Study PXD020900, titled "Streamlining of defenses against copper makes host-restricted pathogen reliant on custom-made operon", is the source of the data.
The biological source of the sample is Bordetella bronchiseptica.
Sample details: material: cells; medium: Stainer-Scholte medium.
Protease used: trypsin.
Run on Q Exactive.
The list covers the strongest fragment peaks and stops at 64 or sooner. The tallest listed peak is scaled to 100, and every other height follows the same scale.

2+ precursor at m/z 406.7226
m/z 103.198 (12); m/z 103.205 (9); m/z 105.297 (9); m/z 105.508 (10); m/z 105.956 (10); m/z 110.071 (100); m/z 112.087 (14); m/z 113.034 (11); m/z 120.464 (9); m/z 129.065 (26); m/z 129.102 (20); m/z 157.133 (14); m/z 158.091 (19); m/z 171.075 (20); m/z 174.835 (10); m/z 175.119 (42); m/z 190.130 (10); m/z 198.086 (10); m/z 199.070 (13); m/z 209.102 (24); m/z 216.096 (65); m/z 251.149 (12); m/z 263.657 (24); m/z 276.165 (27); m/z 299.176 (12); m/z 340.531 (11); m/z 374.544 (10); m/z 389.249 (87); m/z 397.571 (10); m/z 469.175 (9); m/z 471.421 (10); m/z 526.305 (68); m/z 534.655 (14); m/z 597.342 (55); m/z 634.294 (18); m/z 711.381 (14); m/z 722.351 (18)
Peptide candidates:
#1 TNAHLTR | 99%
Elemental formula: C33H57N13O11; Theoretical neutral mass: 811.4300 Da; Mass error: +0.7 ppm; Matched intensity: 69%; Bond coverage: 6 of 6; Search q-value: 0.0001; Neutral mass: 811.431 Da; Residues the ladder does not order: none
Fragment assignments:
m/z 103.198 (12) = ?; m/z 103.205 (9) = ?; m/z 105.297 (9) = ?; m/z 105.508 (10) = ?; m/z 105.956 (10) = ?; m/z 110.071 (100) = imm H; m/z 112.087 (14) = imm R-17; m/z 113.034 (11) = ?; m/z 120.464 (9) = ?; m/z 129.065 (26) = ?; m/z 129.102 (20) = ?; m/z 157.133 (14) = ?; m/z 158.091 (19) = y1-17; m/z 171.075 (20) = ?; m/z 174.835 (10) = ?; m/z 175.119 (42) = y1; m/z 190.130 (10) = ?; m/z 198.086 (10) = b2-18; m/z 199.070 (13) = b2-17; m/z 209.102 (24) = int. AH; m/z 216.096 (65) = b2; m/z 251.149 (12) = int. HL; m/z 263.657 (24) = y4(2+); m/z 276.165 (27) = y2; m/z 299.176 (12) = y5(2+); m/z 340.531 (11) = ?; m/z 374.544 (10) = ?; m/z 389.249 (87) = y3; m/z 397.571 (10) = ?; m/z 469.175 (9) = ?; m/z 471.421 (10) = ?; m/z 526.305 (68) = y4; m/z 534.655 (14) = ?; m/z 597.342 (55) = y5; m/z 634.294 (18) = ?; m/z 711.381 (14) = y6; m/z 722.351 (18) = ?